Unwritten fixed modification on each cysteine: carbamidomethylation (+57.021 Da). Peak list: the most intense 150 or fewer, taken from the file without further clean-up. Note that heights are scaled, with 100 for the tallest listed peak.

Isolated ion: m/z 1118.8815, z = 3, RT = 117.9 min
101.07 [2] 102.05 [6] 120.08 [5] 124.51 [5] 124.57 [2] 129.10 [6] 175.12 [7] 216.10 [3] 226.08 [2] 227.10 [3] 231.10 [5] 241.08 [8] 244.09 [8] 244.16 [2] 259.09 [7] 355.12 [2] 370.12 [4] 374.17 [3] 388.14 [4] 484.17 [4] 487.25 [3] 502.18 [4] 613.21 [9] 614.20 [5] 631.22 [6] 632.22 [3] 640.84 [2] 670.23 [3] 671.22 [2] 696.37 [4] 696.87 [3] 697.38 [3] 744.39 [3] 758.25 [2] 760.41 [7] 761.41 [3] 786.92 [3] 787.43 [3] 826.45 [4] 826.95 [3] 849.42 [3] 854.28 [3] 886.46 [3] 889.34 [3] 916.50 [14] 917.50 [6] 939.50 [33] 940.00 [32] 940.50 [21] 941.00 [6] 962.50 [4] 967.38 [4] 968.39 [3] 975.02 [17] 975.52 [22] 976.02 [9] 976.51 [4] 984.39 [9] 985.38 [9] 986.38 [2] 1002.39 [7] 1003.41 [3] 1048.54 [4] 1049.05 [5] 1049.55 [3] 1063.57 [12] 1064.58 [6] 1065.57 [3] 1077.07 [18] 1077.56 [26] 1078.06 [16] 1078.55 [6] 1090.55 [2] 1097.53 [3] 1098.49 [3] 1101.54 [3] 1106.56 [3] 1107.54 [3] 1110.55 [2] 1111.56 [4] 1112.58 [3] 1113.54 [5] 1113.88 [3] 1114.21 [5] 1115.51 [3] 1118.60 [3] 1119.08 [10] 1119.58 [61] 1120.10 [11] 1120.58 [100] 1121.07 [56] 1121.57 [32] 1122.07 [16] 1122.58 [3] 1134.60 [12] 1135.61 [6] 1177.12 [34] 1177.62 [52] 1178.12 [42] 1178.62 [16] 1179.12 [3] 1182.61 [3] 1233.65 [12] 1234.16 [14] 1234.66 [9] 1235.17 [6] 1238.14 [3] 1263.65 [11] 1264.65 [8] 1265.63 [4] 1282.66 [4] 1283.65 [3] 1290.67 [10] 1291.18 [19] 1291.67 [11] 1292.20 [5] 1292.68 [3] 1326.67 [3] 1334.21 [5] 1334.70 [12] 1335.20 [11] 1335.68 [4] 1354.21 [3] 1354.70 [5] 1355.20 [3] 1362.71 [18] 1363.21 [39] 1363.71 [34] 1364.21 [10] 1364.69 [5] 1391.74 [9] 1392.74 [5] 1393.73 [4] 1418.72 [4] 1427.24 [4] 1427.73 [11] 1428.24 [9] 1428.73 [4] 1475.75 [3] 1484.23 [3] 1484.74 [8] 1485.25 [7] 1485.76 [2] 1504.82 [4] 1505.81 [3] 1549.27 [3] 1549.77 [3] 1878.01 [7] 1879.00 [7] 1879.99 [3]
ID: EEENEGSNILSGFAPEFLKEAFGVNMQIVR (secure)
Mods: none
Molecular formula: C148H228N38O49S
Precursor mass error: -0.3 ppm
Observed mass: 3353.623 Da
Peak annotations: 101.07 = imm. Q, 102.05 = a1, 120.08 = imm. F, 175.12 = y1, 216.10 = int. EN-CO, 226.08 = int. EN-H2O, 227.10 = int. PE, 231.10 = a2, 241.08 = b2-H2O, 244.09 = int. EN, 259.09 = b2, 370.12 = b3-H2O, 374.17 = int. PEF, 388.14 = b3, 484.17 = b4-H2O, 487.25 = int. PEFL, 502.18 = b4, 613.21 = b5-H2O, 614.20 = b5-NH3, 631.22 = b5, 632.22 = b5 iso1, 670.23 = b6-H2O, 671.22 = b6-NH3, 696.37 = y12++, 696.87 = y12++ iso1, 697.38 = y12++ iso2, 744.39 = int. PEFLKE, 758.25 = b7-NH3, 760.41 = y6, 826.45 = y14++, 826.95 = y14++ iso1, 916.50 = y8, 917.50 = y8 iso1, 939.50 = y16++, 940.00 = y16++ iso1, 940.50 = y16++ iso2, 941.00 = y16++ iso3, 975.02 = y17++, 975.52 = y17++ iso1, 976.02 = y17++ iso2, 984.39 = b9-H2O, 985.38 = b9-NH3, 986.38 = b9-NH3 iso1, 1002.39 = b9, 1048.54 = y18++, 1049.05 = y18++ iso1, 1049.55 = y18++ iso2, 1063.57 = y9, 1064.58 = y9 iso1, 1077.07 = y19++, 1111.56 = y20-H2O++, 1115.51 = b10, 1120.58 = y20++, 1121.07 = y20++ iso1, 1121.57 = y20++ iso2, 1122.07 = y20++ iso3, 1134.60 = y10, 1135.61 = y10 iso1, 1177.12 = y21++, 1177.62 = y21++ iso1, 1178.12 = y21++ iso2, 1178.62 = y21++ iso3, 1233.65 = y22++, 1234.16 = y22++ iso1, 1234.66 = y22++ iso2, 1235.17 = y22++ iso3, 1263.65 = y11, 1264.65 = y11 iso1, 1290.67 = y23++, 1334.21 = y24++, 1334.70 = y24++ iso1, 1335.20 = y24++ iso2, 1354.21 = y25-NH3++, 1354.70 = y25-NH3++ iso1, 1355.20 = y25-NH3++ iso2, 1362.71 = y25++, 1363.21 = y25++ iso1, 1363.71 = y25++ iso2, 1364.21 = y25++ iso3, 1391.74 = y12, 1392.74 = y12 iso1, 1418.72 = y26-NH3++, 1427.24 = y26++, 1427.73 = y26++ iso1, 1428.24 = y26++ iso2, 1428.73 = y26++ iso3, 1475.75 = y27-NH3++, 1484.23 = y27++, 1484.74 = y27++ iso1, 1485.25 = y27++ iso2, 1485.76 = y27++ iso3, 1504.82 = y13, 1505.81 = y13 iso1, 1878.01 = y16, 1879.00 = y16 iso1

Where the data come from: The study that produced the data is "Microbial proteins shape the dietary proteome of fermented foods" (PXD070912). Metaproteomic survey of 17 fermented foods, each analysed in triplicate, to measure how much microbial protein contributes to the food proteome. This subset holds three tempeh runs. Recorded for this sample: material: tempeh; extract: SDS lysate, S-Trap tryptic peptides. The digestion used trypsin. The fragmentation method was HCD, and the measurements were made on Orbitrap Exploris 480.